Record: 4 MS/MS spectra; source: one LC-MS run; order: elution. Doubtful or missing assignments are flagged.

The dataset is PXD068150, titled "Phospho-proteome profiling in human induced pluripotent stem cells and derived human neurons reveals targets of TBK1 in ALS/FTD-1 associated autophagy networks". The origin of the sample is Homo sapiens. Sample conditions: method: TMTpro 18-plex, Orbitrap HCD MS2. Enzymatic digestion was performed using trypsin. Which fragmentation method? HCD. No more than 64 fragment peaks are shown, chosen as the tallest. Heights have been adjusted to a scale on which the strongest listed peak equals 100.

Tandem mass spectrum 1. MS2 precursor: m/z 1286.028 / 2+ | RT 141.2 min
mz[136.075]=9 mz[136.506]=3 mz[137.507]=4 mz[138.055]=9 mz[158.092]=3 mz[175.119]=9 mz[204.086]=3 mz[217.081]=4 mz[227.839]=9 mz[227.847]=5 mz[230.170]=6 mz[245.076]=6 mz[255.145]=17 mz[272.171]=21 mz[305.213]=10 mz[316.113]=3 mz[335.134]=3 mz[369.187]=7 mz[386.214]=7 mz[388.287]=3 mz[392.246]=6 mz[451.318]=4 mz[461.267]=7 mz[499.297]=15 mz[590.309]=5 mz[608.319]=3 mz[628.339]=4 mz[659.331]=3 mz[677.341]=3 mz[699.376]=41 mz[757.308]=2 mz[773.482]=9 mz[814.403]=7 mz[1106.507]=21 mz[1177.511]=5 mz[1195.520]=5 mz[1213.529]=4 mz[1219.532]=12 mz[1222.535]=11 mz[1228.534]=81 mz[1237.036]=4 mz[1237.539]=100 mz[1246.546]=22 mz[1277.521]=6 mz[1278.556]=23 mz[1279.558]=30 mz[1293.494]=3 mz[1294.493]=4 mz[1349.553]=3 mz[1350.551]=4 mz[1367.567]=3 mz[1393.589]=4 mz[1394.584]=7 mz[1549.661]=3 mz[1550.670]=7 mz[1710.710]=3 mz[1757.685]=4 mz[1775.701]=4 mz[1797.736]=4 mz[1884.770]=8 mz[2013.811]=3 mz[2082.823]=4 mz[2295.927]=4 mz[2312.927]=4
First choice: [TMTpro]-SSES[Phospho]SC[Carbamidomethyl]GVDGDYEDAELNPR
Chance of being right: 45%
Competing matches: [TMTpro]-SS[Phospho]ESSC[Carbamidomethyl]GVDGDYEDAELNPR [40%]; [TMTpro]-SSESS[Phospho]C[Carbamidomethyl]GVDGDYEDAELNPR [10%]
Fragment matches for the first candidate:
mz[136.075]=9 [imm. Y] mz[136.506]=3 [unknown] mz[137.507]=4 [unknown] mz[138.055]=9 [unknown] mz[158.092]=3 [y1-NH3+] mz[175.119]=9 [y1+] mz[204.086]=3 [unknown] mz[217.081]=4 [unknown] mz[227.839]=9 [unknown] mz[227.847]=5 [unknown] mz[230.170]=6 [unknown] mz[245.076]=6 [unknown] mz[255.145]=17 [y2-NH3+] mz[272.171]=21 [y2+] mz[305.213]=10 [cleaved tag] mz[316.113]=3 [int EDA] mz[335.134]=3 [unknown] mz[369.187]=7 [y3-NH3+] mz[386.214]=7 [y3+] mz[388.287]=3 [unknown] mz[392.246]=6 [b1+] mz[451.318]=4 [unknown] mz[461.267]=7 [b2-H2O+] mz[499.297]=15 [y4+] mz[590.309]=5 [b3-H2O+] mz[608.319]=3 [b3+] mz[628.339]=4 [y5+] mz[659.331]=3 [unknown] mz[677.341]=3 [b4-H3PO4+] mz[699.376]=41 [y6+] mz[757.308]=2 [b4-H2O+] mz[773.482]=9 [unknown] mz[814.403]=7 [y7+] mz[1106.507]=21 [y9+] mz[1177.511]=5 [unknown] mz[1195.520]=5 [b9-H3PO4+] mz[1213.529]=4 [unknown] mz[1219.532]=12 [unknown] mz[1222.535]=11 [unknown] mz[1228.534]=81 [unknown] mz[1237.036]=4 [prec-H3PO4++] mz[1237.539]=100 [unknown] mz[1246.546]=22 [unknown] mz[1277.521]=6 [prec-NH3++] mz[1278.556]=23 [y11+] mz[1279.558]=30 [y11+ isotope] mz[1293.494]=3 [b9+] mz[1294.493]=4 [b9+ isotope] mz[1349.553]=3 [unknown] mz[1350.551]=4 [unknown] mz[1367.567]=3 [b11-H3PO4+] mz[1393.589]=4 [y12+] mz[1394.584]=7 [y12+ isotope] mz[1549.661]=3 [y14+] mz[1550.670]=7 [unknown] mz[1710.710]=3 [unknown] mz[1757.685]=4 [unknown] mz[1775.701]=4 [unknown] mz[1797.736]=4 [unknown] mz[1884.770]=8 [unknown] mz[2013.811]=3 [unknown] mz[2082.823]=4 [unknown] mz[2295.927]=4 [unknown] mz[2312.927]=4 [unknown]

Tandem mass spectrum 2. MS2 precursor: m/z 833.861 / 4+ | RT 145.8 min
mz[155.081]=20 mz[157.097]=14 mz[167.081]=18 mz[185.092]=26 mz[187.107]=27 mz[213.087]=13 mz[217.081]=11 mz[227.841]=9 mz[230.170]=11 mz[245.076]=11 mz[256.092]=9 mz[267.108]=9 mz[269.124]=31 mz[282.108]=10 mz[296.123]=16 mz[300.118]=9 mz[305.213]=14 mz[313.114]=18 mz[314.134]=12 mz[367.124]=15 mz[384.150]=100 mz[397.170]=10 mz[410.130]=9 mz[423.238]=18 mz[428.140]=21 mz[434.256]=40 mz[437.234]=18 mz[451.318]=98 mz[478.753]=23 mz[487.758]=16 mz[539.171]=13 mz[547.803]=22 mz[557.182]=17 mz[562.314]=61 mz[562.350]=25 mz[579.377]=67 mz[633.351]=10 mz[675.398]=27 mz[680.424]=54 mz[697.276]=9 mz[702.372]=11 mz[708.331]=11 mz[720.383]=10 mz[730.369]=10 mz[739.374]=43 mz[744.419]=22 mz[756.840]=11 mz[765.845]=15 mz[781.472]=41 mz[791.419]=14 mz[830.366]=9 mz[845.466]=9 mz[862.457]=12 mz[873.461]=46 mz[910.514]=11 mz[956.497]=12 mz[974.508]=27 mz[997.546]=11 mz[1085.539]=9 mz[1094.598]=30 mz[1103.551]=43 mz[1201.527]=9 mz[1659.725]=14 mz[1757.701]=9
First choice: [TMTpro]-EQLS[Phospho]ETEGS[Phospho]GEDEPGNDPSETTQK[TMTpro]
Chance of being right: 98%
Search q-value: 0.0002
Fragment matches:
mz[155.081]=20 [int PG] mz[157.097]=14 [int PS-CO] mz[167.081]=18 [int PS-H2O] mz[185.092]=26 [int PS] mz[187.107]=27 [unknown] mz[213.087]=13 [int DP] mz[217.081]=11 [int SE] mz[227.841]=9 [unknown] mz[230.170]=11 [unknown] mz[245.076]=11 [int ED] mz[256.092]=9 [unknown] mz[267.108]=9 [unknown] mz[269.124]=31 [int PGN] mz[282.108]=10 [int DPS-H2O] mz[296.123]=16 [int PSE-H2O] mz[300.118]=9 [int DPS] mz[305.213]=14 [cleaved tag] mz[313.114]=18 [unknown] mz[314.134]=12 [int PSE] mz[367.124]=15 [unknown] mz[384.150]=100 [int PGND] mz[397.170]=10 [unknown] mz[410.130]=9 [int LS[Phospho]E] mz[423.238]=18 [unknown] mz[428.140]=21 [unknown] mz[434.256]=40 [b1+] mz[437.234]=18 [unknown] mz[451.318]=98 [y1+] mz[478.753]=23 [unknown] mz[487.758]=16 [unknown] mz[539.171]=13 [unknown] mz[547.803]=22 [y7++] mz[557.182]=17 [unknown] mz[562.314]=61 [b2+] mz[562.350]=25 [y2-NH3+] mz[579.377]=67 [y2+] mz[633.351]=10 [unknown] mz[675.398]=27 [b3+] mz[680.424]=54 [y3+] mz[697.276]=9 [unknown] mz[702.372]=11 [unknown] mz[708.331]=11 [unknown] mz[720.383]=10 [unknown] mz[730.369]=10 [y11-H2O++] mz[739.374]=43 [y11++] mz[744.419]=22 [b4-H3PO4+] mz[756.840]=11 [unknown] mz[765.845]=15 [unknown] mz[781.472]=41 [y4+] mz[791.419]=14 [unknown] mz[830.366]=9 [unknown] mz[845.466]=9 [unknown] mz[862.457]=12 [unknown] mz[873.461]=46 [b5-H3PO4+] mz[910.514]=11 [y5+] mz[956.497]=12 [unknown] mz[974.508]=27 [b6-H3PO4+] mz[997.546]=11 [y6+] mz[1085.539]=9 [unknown] mz[1094.598]=30 [y7+] mz[1103.551]=43 [b7-H3PO4+] mz[1201.527]=9 [b7+] mz[1659.725]=14 [unknown] mz[1757.701]=9 [b13-H3PO4+]

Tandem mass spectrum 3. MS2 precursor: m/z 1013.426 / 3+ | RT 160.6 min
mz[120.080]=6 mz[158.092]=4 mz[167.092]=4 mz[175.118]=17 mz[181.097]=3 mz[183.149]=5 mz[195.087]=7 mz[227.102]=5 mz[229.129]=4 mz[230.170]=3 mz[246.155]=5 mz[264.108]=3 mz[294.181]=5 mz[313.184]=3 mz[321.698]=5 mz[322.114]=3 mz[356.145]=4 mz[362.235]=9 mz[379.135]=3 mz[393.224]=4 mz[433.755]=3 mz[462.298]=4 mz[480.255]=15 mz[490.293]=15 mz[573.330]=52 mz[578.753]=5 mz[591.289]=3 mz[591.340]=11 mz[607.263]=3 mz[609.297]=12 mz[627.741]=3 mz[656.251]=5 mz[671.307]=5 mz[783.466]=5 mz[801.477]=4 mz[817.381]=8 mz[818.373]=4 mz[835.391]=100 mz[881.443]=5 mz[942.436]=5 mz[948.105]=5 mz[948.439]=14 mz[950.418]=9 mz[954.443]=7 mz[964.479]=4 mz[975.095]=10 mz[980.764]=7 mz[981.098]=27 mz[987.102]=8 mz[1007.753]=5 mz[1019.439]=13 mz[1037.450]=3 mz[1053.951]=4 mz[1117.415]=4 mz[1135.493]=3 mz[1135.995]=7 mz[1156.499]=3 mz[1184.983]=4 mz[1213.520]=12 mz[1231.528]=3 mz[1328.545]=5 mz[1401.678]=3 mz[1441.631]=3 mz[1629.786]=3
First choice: [TMTpro]-GQT[Phospho]PLTEGSEDLDGHS[Phospho]DPEESFAR
Chance of being right: 99%
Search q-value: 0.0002
Fragment matches:
mz[120.080]=6 [imm. F] mz[158.092]=4 [y1-NH3+] mz[167.092]=4 [int GH-CO] mz[175.118]=17 [y1+] mz[181.097]=3 [unknown] mz[183.149]=5 [unknown] mz[195.087]=7 [int GH] mz[227.102]=5 [int PE] mz[229.129]=4 [y2-NH3+] mz[230.170]=3 [unknown] mz[246.155]=5 [y2+] mz[264.108]=3 [unknown] mz[294.181]=5 [unknown] mz[313.184]=3 [unknown] mz[321.698]=5 [unknown] mz[322.114]=3 [unknown] mz[356.145]=4 [int PEE] mz[362.235]=9 [b1+] mz[379.135]=3 [unknown] mz[393.224]=4 [y3+] mz[433.755]=3 [unknown] mz[462.298]=4 [a2+] mz[480.255]=15 [y4+] mz[490.293]=15 [b2+] mz[573.330]=52 [b3-H3PO4+] mz[578.753]=5 [y10-H3PO4++] mz[591.289]=3 [y5-H2O+] mz[591.340]=11 [unknown] mz[607.263]=3 [y11-H3PO4++] mz[609.297]=12 [y5+] mz[627.741]=3 [y10++] mz[656.251]=5 [y11++] mz[671.307]=5 [b3+] mz[783.466]=5 [b5-H3PO4+] mz[801.477]=4 [unknown] mz[817.381]=8 [y7-H2O+] mz[818.373]=4 [y7-NH3+] mz[835.391]=100 [y7+] mz[881.443]=5 [b5+] mz[942.436]=5 [unknown] mz[948.105]=5 [unknown] mz[948.439]=14 [unknown] mz[950.418]=9 [y8+] mz[954.443]=7 [unknown] mz[964.479]=4 [b6-H2O+] mz[975.095]=10 [unknown] mz[980.764]=7 [prec-H3PO4+++] mz[981.098]=27 [unknown] mz[987.102]=8 [unknown] mz[1007.753]=5 [prec-NH3+++] mz[1019.439]=13 [y9-H3PO4+] mz[1037.450]=3 [unknown] mz[1053.951]=4 [unknown] mz[1117.415]=4 [y9+] mz[1135.493]=3 [y21-H3PO4++] mz[1135.995]=7 [y21-H3PO4++ isotope] mz[1156.499]=3 [y10-H3PO4+] mz[1184.983]=4 [unknown] mz[1213.520]=12 [y11-H3PO4+] mz[1231.528]=3 [unknown] mz[1328.545]=5 [y12-H3PO4+] mz[1401.678]=3 [b11-H3PO4+] mz[1441.631]=3 [y13-H3PO4+] mz[1629.786]=3 [b13-H3PO4+]

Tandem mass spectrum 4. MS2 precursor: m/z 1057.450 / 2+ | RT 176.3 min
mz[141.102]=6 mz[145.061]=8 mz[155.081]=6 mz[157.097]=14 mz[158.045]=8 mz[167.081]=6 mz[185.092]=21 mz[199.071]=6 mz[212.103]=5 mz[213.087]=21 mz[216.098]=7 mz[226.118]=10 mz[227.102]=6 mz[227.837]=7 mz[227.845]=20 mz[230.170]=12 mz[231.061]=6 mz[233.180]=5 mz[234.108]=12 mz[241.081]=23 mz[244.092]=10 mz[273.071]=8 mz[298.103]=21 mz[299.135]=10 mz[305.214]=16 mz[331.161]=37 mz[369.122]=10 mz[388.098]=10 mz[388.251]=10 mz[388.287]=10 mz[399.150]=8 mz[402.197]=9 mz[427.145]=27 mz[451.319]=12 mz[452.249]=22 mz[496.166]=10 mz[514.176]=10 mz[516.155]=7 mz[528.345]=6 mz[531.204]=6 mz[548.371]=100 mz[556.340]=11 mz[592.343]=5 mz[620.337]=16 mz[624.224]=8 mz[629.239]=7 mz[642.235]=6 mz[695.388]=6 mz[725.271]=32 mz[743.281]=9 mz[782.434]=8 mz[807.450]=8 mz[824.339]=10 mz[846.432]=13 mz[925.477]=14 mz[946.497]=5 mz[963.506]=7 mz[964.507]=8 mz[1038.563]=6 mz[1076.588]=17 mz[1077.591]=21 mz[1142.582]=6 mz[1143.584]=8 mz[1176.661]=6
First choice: [Acetyl]-S[Phospho]EGESQTVLS[Phospho]SGSDPK[TMTpro]
Chance of being right: 50%
Competing matches: [Acetyl]-S[Phospho]EGESQTVLSS[Phospho]GSDPK[TMTpro] [45%]
Fragment matches for the first candidate:
mz[141.102]=6 [unknown] mz[145.061]=8 [unknown] mz[155.081]=6 [unknown] mz[157.097]=14 [unknown] mz[158.045]=8 [unknown] mz[167.081]=6 [unknown] mz[185.092]=21 [unknown] mz[199.071]=6 [unknown] mz[212.103]=5 [unknown] mz[213.087]=21 [unknown] mz[216.098]=7 [unknown] mz[226.118]=10 [unknown] mz[227.102]=6 [unknown] mz[227.837]=7 [unknown] mz[227.845]=20 [unknown] mz[230.170]=12 [unknown] mz[231.061]=6 [unknown] mz[233.180]=5 [unknown] mz[234.108]=12 [unknown] mz[241.081]=23 [b2-H3PO4+] mz[244.092]=10 [unknown] mz[273.071]=8 [unknown] mz[298.103]=21 [b3-H3PO4+] mz[299.135]=10 [unknown] mz[305.214]=16 [cleaved tag] mz[331.161]=37 [unknown] mz[369.122]=10 [unknown] mz[388.098]=10 [unknown] mz[388.251]=10 [unknown] mz[388.287]=10 [unknown] mz[399.150]=8 [unknown] mz[402.197]=9 [unknown] mz[427.145]=27 [b4-H3PO4+] mz[451.319]=12 [y1+] mz[452.249]=22 [unknown] mz[496.166]=10 [unknown] mz[514.176]=10 [b5-H3PO4+] mz[516.155]=7 [unknown] mz[528.345]=6 [unknown] mz[531.204]=6 [unknown] mz[548.371]=100 [y2+] mz[556.340]=11 [unknown] mz[592.343]=5 [unknown] mz[620.337]=16 [unknown] mz[624.224]=8 [unknown] mz[629.239]=7 [unknown] mz[642.235]=6 [b6-H3PO4+] mz[695.388]=6 [unknown] mz[725.271]=32 [unknown] mz[743.281]=9 [b7-H3PO4+] mz[782.434]=8 [unknown] mz[807.450]=8 [y5+] mz[824.339]=10 [unknown] mz[846.432]=13 [unknown] mz[925.477]=14 [unknown] mz[946.497]=5 [unknown] mz[963.506]=7 [y7-H3PO4+] mz[964.507]=8 [y7-H3PO4+ isotope] mz[1038.563]=6 [unknown] mz[1076.588]=17 [y8-H3PO4+] mz[1077.591]=21 [y8-H3PO4+ isotope] mz[1142.582]=6 [unknown] mz[1143.584]=8 [unknown] mz[1176.661]=6 [unknown]